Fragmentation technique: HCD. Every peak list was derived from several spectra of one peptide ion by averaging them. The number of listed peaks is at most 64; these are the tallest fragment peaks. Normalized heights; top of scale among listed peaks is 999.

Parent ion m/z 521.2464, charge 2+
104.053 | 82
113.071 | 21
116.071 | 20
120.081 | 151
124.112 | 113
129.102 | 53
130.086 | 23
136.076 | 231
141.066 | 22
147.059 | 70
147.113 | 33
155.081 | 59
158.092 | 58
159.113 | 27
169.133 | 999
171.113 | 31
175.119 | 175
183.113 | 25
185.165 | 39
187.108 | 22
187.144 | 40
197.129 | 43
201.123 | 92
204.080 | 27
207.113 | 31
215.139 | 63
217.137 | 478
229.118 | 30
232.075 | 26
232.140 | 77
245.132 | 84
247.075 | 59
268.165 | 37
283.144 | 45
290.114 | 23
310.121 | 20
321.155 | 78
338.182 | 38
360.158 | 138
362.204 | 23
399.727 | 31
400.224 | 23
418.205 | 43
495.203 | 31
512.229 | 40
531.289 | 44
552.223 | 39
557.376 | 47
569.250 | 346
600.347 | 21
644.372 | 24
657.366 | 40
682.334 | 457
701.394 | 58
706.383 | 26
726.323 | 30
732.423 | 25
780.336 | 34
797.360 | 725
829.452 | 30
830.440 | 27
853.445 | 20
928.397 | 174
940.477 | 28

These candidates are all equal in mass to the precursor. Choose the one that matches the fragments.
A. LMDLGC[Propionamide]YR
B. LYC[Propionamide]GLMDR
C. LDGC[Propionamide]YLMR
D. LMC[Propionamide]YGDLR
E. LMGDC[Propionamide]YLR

It's A: LMDLGC[Propionamide]YR.

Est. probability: 99%
Peak identities: 175.119: y1, 338.182: y2, 512.229: y3, 569.250: y4, 682.334: y5, 797.360: y6, 928.397: y7, 245.132: b2, 360.158: b3, 158.092: y1-NH3, 321.155: y2-NH3, 495.203: y3-NH3, 552.223: y4-NH3, 780.336: y6-NH3, 217.137: a2, 171.113: internal LG, 201.123: internal DL-CO, 204.080: internal GC[Propionamide]-CO, 229.118: internal DL, 232.075: internal GC[Propionamide], 247.075: internal MD, 104.053: M immonium, 136.076: Y immonium